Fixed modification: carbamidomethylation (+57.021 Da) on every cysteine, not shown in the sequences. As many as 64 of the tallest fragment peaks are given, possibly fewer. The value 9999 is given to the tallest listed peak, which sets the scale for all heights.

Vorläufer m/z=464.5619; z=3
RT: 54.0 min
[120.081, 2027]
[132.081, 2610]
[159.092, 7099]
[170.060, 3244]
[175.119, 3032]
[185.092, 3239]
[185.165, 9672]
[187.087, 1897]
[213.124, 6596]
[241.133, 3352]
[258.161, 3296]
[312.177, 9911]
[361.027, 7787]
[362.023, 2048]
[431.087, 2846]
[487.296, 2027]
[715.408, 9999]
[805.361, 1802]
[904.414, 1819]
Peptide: WVTTVSGSFDHR (very likely)
PTMs: none | Formula: C62H90N18O19 | Precursor error: +0.7 ppm | Bonds covered: 4 of 11 | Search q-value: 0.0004 | Precursor neutral mass: 1390.664 Da | Order not shown by the fragments: W1-T4, S6-D10
Marked peaks: 120.08 = Imm-F; 159.09 = Imm-W; 175.12 = y1; 258.16 = a2; 312.18 = y2; 805.36 = y7; 904.41 = y8

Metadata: The biological material was derived from Microbacterium sp. LEw-1055. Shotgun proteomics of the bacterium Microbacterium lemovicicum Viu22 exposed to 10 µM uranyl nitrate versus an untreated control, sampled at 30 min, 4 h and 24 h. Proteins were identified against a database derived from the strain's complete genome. Recorded for this sample: strain: Viu22. Digest: trypsin. Measurements were performed with Q Exactive HF as the instrument.